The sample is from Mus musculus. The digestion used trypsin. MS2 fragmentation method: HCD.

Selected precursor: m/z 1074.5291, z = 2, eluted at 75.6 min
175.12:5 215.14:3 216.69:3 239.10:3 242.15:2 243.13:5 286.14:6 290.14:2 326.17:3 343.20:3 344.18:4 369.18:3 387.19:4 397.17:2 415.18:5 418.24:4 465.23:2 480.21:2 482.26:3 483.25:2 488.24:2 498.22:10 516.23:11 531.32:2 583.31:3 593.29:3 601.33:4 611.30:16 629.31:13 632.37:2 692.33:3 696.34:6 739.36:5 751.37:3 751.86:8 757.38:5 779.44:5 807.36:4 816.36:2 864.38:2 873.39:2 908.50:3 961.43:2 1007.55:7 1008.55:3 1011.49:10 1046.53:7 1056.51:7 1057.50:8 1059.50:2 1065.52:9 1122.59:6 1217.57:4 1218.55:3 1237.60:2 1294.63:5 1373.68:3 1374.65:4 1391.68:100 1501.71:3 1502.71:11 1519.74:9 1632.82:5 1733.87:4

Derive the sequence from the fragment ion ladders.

The 2+ precursor ion, m/z 1074.5291, has neutral mass 2147.044 Da.

Take water plus a proton (19.018) as the start and read the y series from the C-terminus:
y1 175.12: +156.10 = R
y2 290.14: +115.02 = D
y3 418.24: +128.10 = K
y4 531.32: +113.08 = L/I
y5 632.37: +101.05 = T
y6 779.44: +147.07 = F
y8 1007.55: +228.11 = a gap, perhaps D + L/I, or E + V, or M + P
y9 1122.59: +115.04 = D
y10 1237.60: +115.01 = D
y11 1294.63: +57.03 = G
y12 1391.68: +97.05 = P
y13 1519.74: +128.06 = Q
y14 1632.82: +113.08 = L/I
y15 1733.87: +101.05 = T
The last y ion falls 414.18 short of MH+, which corresponds to an unread stretch

b ladder from the N-terminus, baseline proton = 1.007:
b 286.14: +285.13 = a gap, perhaps E + R, or V + W
b 415.18: +129.04 = E
b 516.23: +101.05 = T
b 629.31: +113.08 = L/I
b 757.38: +128.07 = Q

The steps fix [285.13]ETLQPGDD[228.11]FTLKDR, where a mass stands for residues that they leave open. L = Leu or Ile.

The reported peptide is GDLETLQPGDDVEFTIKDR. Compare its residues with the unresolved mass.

285.13 Da is GDL, whose residues add up to 285.132.
228.11 Da is VE, whose residues add up to 228.111.
The peptide's calculated mass is 2147.038 Da.

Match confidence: 99%
Labelled peaks:
175.12 y1
215.14 internal TL
242.15 internal LQ
243.13 internal LE
286.14 b3
290.14 y2
326.17 internal LET-H2O
343.20 internal TLQ
344.18 internal LET
387.19 a4
397.17 b4-H2O
415.18 b4
418.24 y3
488.24 a5
498.22 b5-H2O
516.23 b5
531.32 y4
611.30 b6-H2O
629.31 b6
632.37 y5
696.34 y12²⁺
739.36 b7-H2O
751.37 y13-H2O²⁺
751.86 y13-NH3²⁺
757.38 b7
779.44 y6
1007.55 y8
1065.52 precursor-H2O²⁺
1122.59 y9
1237.60 y10
1294.63 y11
1373.68 y12-H2O
1374.65 y12-NH3
1391.68 y12
1501.71 y13-H2O
1502.71 y13-NH3
1519.74 y13
1632.82 y14
1733.87 y15